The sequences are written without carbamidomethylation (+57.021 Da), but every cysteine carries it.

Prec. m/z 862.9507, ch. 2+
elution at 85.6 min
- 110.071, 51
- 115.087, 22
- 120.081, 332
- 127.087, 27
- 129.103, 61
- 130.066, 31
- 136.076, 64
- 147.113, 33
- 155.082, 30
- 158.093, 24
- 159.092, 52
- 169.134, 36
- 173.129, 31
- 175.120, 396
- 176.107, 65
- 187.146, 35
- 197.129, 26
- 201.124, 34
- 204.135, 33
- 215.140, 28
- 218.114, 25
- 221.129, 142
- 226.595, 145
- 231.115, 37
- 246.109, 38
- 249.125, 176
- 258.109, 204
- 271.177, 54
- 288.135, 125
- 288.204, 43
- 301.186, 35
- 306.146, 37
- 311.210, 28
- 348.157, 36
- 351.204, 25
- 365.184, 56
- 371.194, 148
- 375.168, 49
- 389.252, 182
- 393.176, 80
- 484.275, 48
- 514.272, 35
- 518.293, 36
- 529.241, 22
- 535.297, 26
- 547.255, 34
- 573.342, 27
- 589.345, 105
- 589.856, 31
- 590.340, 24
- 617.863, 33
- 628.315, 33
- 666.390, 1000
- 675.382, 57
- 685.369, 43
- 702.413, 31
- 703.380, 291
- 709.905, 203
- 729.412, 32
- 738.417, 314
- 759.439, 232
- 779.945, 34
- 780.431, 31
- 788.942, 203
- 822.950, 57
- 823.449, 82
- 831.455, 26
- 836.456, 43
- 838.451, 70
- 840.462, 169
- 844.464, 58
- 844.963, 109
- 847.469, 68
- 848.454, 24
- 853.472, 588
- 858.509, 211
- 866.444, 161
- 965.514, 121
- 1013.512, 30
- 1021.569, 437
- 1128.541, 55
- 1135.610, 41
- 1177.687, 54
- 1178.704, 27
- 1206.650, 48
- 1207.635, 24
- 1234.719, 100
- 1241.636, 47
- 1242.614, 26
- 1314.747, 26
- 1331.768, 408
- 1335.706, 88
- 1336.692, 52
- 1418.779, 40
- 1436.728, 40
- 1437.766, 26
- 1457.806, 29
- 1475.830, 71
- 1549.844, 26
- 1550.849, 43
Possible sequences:
  [Formyl]-TGALLLDGNTLNYFGK | possible
Observed mass: 1723.887 Da
Ion assignments: y1 at 147.113, y2 at 204.135, y3 at 351.204, y4 at 514.272, y5 at 628.315, y9 at 1013.512, y10 at 1128.541, y11 at 1241.636, b3 at 258.109, b4 at 371.194, b5 at 484.275, y1-H2O at 129.103, y12-H2O at 1336.692, F immonium at 120.081, Y immonium at 136.076

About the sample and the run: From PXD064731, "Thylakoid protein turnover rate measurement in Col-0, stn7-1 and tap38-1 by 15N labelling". The material is from Arabidopsis thaliana. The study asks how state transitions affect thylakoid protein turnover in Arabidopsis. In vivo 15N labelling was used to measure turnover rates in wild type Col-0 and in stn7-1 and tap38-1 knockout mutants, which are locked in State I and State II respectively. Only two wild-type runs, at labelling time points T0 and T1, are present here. Sample details: strain: Col-0; genotype: wild type; treatment: 15N metabolic labelling. Digest: trypsin. Spectra were acquired by HCD fragmentation; the instrument was Orbitrap Exploris 240.